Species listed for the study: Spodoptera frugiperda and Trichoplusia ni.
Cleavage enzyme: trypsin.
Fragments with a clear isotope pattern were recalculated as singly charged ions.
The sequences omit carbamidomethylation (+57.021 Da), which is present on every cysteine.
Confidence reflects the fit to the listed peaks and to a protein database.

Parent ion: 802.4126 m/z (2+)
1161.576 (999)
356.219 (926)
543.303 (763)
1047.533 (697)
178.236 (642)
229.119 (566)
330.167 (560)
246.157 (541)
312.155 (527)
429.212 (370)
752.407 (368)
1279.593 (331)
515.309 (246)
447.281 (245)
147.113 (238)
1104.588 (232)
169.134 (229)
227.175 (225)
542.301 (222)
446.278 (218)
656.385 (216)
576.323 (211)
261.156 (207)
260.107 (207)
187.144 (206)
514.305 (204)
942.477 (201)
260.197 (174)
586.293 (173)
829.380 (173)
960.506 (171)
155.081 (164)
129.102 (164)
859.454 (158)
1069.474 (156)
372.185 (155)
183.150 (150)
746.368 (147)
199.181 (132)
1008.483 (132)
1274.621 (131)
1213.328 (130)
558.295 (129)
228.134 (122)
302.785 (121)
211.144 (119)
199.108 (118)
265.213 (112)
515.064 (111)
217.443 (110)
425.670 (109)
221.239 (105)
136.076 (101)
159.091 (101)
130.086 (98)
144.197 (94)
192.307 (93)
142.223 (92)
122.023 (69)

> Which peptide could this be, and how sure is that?
IDTLNSTLNELENK, probability 0.99

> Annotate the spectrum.
147.113 y1; 261.156 y2; 746.368 y6; 859.454 y7; 960.506 y8; 1047.533 y9; 1161.576 y10; 229.119 b2; 330.167 b3; 129.102 y1-H2O; 130.086 y1-NH3; 372.185 y3-H2O; 312.155 b3-H2O

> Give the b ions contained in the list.
b2 and b3.